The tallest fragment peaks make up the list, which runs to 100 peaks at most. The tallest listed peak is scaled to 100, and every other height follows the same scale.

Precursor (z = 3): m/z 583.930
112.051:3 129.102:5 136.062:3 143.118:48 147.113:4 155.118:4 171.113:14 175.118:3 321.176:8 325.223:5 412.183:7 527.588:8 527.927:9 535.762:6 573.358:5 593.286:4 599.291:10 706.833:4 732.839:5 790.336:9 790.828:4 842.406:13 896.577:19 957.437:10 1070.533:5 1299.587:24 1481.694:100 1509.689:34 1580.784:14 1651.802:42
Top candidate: AVS[Phospho]LNDLDDKMFSSK
How sure: very strong, 99%
Molecular formula: C71H117N18O29PS; Intensity explained: 65%; Neutral mass: 1748.768 Da; Stretches of unproven order: A1-V2, D9-K10, M11-F12
Ion assignments:
129.10: y1-H2O
143.12: a2
147.11: y1
171.11: b2
321.18: y3
535.76: y9(2+)
593.29: y10(2+)
599.29: y5
706.83: y12(2+)
790.34: y13(2+)
842.41: y7
957.44: y8
1070.53: y9
1299.59: y11
1481.69: y13-H3PO4
1580.78: y14-H3PO4

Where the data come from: Biological source: Exaiptasia diaphana. Conditions of this sample: material: whole anemones; extract: TiO2 phosphopeptide enrichment after high pH fractionation. Proteolysis was carried out with trypsin. Processing: isotope clusters collapsed and converted to charge 1; other peaks left as measured.